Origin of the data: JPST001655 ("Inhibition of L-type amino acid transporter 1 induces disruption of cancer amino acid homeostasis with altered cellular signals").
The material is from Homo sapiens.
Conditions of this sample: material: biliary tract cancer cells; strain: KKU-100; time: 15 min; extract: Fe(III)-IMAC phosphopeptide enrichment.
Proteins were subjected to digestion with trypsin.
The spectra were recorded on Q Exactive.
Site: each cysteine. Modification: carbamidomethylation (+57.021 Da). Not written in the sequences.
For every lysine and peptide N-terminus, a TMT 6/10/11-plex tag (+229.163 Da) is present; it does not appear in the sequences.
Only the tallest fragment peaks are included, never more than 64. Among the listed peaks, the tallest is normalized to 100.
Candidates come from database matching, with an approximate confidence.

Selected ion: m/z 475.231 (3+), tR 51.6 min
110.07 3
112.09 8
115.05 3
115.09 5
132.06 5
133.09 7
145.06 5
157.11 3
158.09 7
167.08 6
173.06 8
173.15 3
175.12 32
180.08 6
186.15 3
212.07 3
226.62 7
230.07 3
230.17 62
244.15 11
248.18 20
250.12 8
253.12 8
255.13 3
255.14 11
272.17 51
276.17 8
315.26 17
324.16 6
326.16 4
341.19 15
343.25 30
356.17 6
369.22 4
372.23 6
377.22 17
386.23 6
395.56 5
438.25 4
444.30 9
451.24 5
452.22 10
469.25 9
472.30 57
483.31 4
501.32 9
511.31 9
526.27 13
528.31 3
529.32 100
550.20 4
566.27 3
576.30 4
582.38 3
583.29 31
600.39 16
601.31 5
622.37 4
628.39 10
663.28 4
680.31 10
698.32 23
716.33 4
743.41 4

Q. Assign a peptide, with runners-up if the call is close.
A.
1. LEGVDGGQS[+79.9663]PR (secure)

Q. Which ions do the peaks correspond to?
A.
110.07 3 ?
112.09 8 immonium R-NH3
115.05 3 internal-GG
115.09 5 ?
132.06 5 ?
133.09 7 ?
145.06 5 internal-DG-CO
157.11 3 y1-H2O
158.09 7 y1-NH3
167.08 6 ?
173.06 8 internal-DG
173.15 3 ?
175.12 32 y1
180.08 6 ?
186.15 3 ?
212.07 3 ?
226.62 7 ?
230.07 3 ?
230.17 62 cleaved tag
244.15 11 ?
248.18 20 ?
250.12 8 ?
253.12 8 ?
255.13 3 ?
255.14 11 y2-NH3
272.17 51 y2
276.17 8 ?
315.26 17 a1
324.16 6 ?
326.16 4 ?
341.19 15 y3-H3PO4
343.25 30 b1
356.17 6 ?
369.22 4 ?
372.23 6 ?
377.22 17 ?
386.23 6 ?
395.56 5 ?
438.25 4 ?
444.30 9 a2
451.24 5 ?
452.22 10 ?
469.25 9 y4-H3PO4
472.30 57 b2
483.31 4 ?
501.32 9 a3
511.31 9 b3-H2O
526.27 13 y5-H3PO4
528.31 3 ?
529.32 100 b3
550.20 4 y4-NH3
566.27 3 ?
576.30 4 ?
582.38 3 ?
583.29 31 y6-H3PO4
600.39 16 a4
601.31 5 ?
622.37 4 ?
628.39 10 b4
663.28 4 ?
680.31 10 ?
698.32 23 y7-H3PO4
716.33 4 ?
743.41 4 b5

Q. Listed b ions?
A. b1, b2, b3, b4 and b5.

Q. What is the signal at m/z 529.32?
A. The ion b3 accounts for m/z 529.32: the first 3 residues (LEG), charge 1+.

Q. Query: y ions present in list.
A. y1 and y2.